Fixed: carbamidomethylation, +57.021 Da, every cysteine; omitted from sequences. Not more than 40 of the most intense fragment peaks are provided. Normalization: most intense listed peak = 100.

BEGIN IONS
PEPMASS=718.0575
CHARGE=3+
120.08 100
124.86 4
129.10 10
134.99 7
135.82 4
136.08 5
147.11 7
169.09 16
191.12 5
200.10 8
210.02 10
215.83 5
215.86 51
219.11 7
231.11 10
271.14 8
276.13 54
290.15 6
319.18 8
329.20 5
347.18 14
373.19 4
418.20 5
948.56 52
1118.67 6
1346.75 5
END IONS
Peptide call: GAFAAQM[+15.9949]IDLGLPHIVQNLK
Confidence: 90%
Alternative assignments: none
Elemental formula: C97H158N26O27S; Monoisotopic mass: 2151.1510 Da; Error: -0.2 ppm; Explained intensity: 70%; Cleavages seen: 6 of 19; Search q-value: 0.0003; Measured neutral mass: 2151.151 Da; Stretches of unproven order: G1-F3, Q6-L10, G11-L12, P13-L19
Peak labels:
* 120.08 = immonium F
* 129.10 = y1-18
* 147.11 = y1
* 191.12 = internal-AF-28
* 200.10 = internal-AQ
* 219.11 = internal-AF
* 271.14 = internal-AAQ
* 276.13 = b3
* 290.15 = internal-AFA
* 319.18 = a4
* 347.18 = b4
* 418.20 = b5
* 948.56 = y8
* 1118.67 = y10

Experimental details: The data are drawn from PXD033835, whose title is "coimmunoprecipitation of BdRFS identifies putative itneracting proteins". Organism(s): Brachypodium distachyon. Digestion was done with trypsin. Tandem mass spectra were obtained on Q Exactive HF. Charge deconvolution was applied to those fragments whose charge was readable.